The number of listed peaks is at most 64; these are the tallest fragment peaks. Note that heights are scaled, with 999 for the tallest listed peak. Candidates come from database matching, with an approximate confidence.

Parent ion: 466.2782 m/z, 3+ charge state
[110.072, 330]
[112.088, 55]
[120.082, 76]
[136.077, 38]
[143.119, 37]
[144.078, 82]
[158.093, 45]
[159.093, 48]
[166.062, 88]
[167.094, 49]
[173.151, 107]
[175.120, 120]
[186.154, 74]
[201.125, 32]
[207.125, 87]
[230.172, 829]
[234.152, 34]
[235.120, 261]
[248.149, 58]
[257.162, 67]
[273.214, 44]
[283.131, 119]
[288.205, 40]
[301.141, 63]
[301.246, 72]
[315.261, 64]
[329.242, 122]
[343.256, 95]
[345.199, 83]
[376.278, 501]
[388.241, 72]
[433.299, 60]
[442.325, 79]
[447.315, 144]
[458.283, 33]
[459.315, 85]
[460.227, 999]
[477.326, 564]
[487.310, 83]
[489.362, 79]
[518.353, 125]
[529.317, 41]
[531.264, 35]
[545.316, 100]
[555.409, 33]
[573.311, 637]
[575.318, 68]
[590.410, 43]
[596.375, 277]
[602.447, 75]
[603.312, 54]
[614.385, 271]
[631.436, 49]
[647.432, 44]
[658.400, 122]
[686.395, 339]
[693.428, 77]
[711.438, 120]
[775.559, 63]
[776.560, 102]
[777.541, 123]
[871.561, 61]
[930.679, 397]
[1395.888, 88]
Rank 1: [TMT6plex]-DDLLPHTK[TMT6plex], 99%
Modifications: a TMT 6/10/11-plex tag on the N-terminus and a TMT 6/10/11-plex tag on K8
Molecular formula: C57[13C]8H107N13[15N]2O18
Calculated monoisotopic mass: 1395.8128 Da
Precursor mass error: +0.0 ppm
Explained intensity: 61%
Bonds covered: 7 of 7
Species: Cupriavidus necator
Precursor neutral mass: 1395.813 Da
Marked peaks: 460.23 -> b2; 230.17 -> whole tag; 573.31 -> b3; 477.33 -> y2; 376.28 -> y1; 686.40 -> b4; 110.07 -> imm H; 596.38 -> y3-H2O; 614.39 -> y3; 235.12 -> internal PH; 658.40 -> a4; 711.44 -> y4; 545.32 -> a3; 207.13 -> internal PH-CO; 459.32 -> y2-H2O; 345.20 -> b1; 693.43 -> y4-H2O

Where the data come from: The biological source of the sample is Cupriavidus necator H16. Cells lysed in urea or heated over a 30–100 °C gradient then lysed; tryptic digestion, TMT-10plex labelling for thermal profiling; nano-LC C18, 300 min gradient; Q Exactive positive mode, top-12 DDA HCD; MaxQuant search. Sample details: strain: H16; material: cells. Proteolysis was carried out with trypsin. Which instrument? Q Exactive. Fragment m/z values are singly charged equivalents where a charge could be assigned, and as recorded otherwise.